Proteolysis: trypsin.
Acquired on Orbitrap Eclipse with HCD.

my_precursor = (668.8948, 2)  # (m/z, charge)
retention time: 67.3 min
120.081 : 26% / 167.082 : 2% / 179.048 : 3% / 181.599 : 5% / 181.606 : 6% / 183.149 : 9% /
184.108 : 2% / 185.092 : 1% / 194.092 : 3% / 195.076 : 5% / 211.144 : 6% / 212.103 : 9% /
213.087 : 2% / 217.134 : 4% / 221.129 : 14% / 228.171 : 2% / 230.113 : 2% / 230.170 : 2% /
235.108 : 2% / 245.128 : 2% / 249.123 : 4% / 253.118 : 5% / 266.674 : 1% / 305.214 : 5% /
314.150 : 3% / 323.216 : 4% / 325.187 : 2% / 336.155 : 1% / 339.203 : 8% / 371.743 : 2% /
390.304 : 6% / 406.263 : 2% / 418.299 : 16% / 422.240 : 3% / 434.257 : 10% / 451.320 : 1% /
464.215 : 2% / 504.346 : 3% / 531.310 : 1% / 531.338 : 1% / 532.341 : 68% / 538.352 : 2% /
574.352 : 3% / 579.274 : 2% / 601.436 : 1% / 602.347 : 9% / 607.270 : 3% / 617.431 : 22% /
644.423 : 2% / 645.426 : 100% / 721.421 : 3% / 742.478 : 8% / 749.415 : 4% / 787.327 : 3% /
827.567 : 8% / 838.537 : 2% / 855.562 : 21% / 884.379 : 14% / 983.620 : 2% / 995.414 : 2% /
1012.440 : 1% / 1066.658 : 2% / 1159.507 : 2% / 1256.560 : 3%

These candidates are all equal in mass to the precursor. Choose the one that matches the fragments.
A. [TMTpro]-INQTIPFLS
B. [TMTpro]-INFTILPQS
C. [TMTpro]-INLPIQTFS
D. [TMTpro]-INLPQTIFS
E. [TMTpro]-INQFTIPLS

Final answer: C, [TMTpro]-INLPIQTFS. Matching b and y ions: 2 for A, 2 for B, 7 for C, 5 for D and 2 for E.

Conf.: very strong
Matched peaks:
- F immonium, 120.08
- LP-CO internal, 183.15
- LP internal, 211.14
- QT-H2O internal, 212.10
- TF-CO internal, 221.13
- QT internal, 230.11
- y2-H2O, 235.11
- TF internal, 249.12
- y2, 253.12
- intact tag, 305.21
- NLP internal, 325.19
- y3-H2O, 336.16
- PIQ internal, 339.20
- a1, 390.30
- b1, 418.30
- y4-H2O, 464.22
- a2, 504.35
- b2, 532.34
- a3, 617.43
- b3, 645.43
- b4, 742.48
- a5, 827.57
- b5-NH3, 838.54
- b5, 855.56
- b6, 983.62
- b7-H2O, 1066.66